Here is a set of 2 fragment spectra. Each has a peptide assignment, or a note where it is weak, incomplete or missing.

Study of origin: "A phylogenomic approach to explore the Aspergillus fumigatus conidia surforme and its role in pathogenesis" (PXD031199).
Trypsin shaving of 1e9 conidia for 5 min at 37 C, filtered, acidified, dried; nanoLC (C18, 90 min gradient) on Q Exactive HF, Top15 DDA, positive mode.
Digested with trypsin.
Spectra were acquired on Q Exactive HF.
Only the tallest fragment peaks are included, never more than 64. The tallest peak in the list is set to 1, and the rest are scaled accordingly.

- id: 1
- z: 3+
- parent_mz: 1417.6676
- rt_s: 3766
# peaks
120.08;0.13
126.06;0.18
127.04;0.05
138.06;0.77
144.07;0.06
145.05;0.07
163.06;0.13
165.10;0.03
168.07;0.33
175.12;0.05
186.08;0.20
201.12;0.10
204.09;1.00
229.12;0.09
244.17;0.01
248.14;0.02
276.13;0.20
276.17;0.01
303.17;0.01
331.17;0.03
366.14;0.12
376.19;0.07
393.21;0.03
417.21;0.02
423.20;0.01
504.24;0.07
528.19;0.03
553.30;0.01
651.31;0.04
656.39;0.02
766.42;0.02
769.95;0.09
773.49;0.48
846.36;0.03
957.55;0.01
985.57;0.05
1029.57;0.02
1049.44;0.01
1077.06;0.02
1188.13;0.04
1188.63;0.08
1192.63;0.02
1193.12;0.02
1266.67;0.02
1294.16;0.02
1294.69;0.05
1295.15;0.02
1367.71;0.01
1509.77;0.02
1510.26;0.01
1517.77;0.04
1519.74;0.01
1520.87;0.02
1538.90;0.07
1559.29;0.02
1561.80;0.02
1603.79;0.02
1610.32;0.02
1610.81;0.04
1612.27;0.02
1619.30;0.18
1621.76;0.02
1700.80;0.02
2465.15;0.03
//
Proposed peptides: unknown
Measured neutral mass: 4249.981 Da

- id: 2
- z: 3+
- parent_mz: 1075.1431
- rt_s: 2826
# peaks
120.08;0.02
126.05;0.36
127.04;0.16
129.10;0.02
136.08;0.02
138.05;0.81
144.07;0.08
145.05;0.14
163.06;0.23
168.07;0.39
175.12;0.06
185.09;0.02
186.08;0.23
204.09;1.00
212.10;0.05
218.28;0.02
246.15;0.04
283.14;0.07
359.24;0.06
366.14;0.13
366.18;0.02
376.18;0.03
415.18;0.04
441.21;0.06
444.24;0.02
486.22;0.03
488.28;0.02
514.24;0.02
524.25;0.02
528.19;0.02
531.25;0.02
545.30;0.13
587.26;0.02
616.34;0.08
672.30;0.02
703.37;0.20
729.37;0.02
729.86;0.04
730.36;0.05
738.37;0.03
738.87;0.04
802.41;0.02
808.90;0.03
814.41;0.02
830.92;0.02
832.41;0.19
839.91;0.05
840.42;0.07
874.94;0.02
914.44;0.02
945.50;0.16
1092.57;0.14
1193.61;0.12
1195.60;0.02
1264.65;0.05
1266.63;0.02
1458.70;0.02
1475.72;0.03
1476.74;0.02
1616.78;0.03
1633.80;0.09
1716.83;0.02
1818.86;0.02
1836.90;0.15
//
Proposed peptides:
* ASPNATFLESAGEIAR, glycosylated (about 1590 Da of glycan, composition uncertain): 90%
Measured neutral mass: 3222.407 Da
Ion assignments: 120.08: imm(F); 138.05: HexNAc fragment; 144.07: HexNAc fragment; 168.07: HexNAc-2H2O; 175.12: y1; 185.09: internal SP; 186.08: HexNAc-H2O; 204.09: HexNAc; 212.10: internal PN; 246.15: y2; 283.14: internal PNA; 359.24: y3; 366.14: HexHexNAc; 441.21: b5; 488.28: y4; 524.25: b6-H2O; 528.19: Hex2HexNAc; 531.25: internal PNATF; 545.30: y5; 616.34: y6; 672.30: b7-NH3; 703.37: y7; 729.37: y14-H2O²⁺; 729.86: y14-NH3²⁺; 730.36: y14-NH3²⁺ M+1; 738.37: y14²⁺; 738.87: y14²⁺ M+1; 802.41: b8; 814.41: y8-H2O; 832.41: y8; 945.50: y9; 1092.57: y10; 1193.61: y11; 1264.65: y12; 1458.70: y14-NH3; 1633.80: Y0; 1836.90: Y1